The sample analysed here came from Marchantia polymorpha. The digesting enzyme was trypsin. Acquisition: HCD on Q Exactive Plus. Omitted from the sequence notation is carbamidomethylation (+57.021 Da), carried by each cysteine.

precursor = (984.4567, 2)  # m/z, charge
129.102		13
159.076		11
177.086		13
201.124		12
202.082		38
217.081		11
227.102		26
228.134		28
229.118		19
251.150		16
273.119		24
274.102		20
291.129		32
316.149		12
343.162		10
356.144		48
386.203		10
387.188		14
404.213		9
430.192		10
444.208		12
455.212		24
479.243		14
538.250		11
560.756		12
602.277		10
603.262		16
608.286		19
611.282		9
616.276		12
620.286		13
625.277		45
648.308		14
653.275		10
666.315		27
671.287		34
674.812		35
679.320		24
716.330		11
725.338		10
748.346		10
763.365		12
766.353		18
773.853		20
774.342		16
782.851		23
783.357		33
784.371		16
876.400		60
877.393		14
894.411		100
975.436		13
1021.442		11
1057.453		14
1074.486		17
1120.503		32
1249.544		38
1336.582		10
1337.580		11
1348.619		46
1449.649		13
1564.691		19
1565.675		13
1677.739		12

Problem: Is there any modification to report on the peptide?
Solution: No, none.

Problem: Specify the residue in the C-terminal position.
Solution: The residue is alanine (A).

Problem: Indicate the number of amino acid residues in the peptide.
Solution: It has 18 residues.

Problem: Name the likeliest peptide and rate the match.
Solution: MPHLEASQPEEVTDLNSA
Confidence: 99%

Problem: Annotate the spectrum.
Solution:
mz,ion
177.086,y2
291.129,y3
404.213,y4
620.286,y6
1074.486,y10
479.243,b4
608.286,b5
679.320,b6
766.353,b7
894.411,b8
1120.503,b10
560.756,b10^2+
1249.544,b11
625.277,b11^2+
1348.619,b12
674.812,b12^2+
725.338,b13^2+
1564.691,b14
782.851,b14^2+
159.076,y2-H2O
273.119,y3-H2O
274.102,y3-NH3
386.203,y4-H2O
387.188,y4-NH3
602.277,y6-H2O
603.262,y6-NH3
748.346,b7-H2O
876.400,b8-H2O
877.393,b8-NH3
616.276,b11-H2O^2+
716.330,b13-H2O^2+
774.342,b14-NH3^2+
201.124,int. VT
202.082,int. NS
217.081,int. TD
227.102,int. PE
228.134,int. LN
229.118,int. EV
251.150,int. HL
316.149,int. VTD
343.162,int. DLN
356.144,int. PEE
430.192,int. DLNS
444.208,int. TDLN
455.212,int. PEEV
671.287,int. PEEVTD
783.357,b14^2+ iso1